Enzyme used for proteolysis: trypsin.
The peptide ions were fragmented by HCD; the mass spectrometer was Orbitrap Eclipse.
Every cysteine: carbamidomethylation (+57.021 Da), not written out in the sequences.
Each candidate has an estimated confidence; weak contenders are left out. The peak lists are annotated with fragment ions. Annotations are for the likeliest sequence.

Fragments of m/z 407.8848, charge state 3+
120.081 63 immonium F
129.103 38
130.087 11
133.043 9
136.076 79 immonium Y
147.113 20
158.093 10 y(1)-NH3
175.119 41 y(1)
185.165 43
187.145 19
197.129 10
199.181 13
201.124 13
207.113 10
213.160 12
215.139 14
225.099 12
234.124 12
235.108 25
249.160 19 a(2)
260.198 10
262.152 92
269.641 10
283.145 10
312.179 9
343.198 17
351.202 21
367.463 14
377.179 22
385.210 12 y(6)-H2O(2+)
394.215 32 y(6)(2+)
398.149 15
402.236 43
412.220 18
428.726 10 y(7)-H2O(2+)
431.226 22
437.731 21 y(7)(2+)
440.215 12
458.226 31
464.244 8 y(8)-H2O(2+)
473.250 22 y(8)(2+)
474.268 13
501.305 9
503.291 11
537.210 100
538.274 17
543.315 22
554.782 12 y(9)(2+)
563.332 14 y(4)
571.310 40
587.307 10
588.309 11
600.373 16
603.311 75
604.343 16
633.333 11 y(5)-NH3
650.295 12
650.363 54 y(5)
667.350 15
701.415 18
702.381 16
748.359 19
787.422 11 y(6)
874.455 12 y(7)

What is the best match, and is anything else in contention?
LYASHSQFIR
Conf.: 0.99
Likely also present: KVDDIICDSR, 3+, precursor 407.54. Ions: y(2) 262.152, b(3) 343.198, y(3) 377.179, b(4) 458.226, y(4) 537.210, b(5) 571.310, y(5) 650.295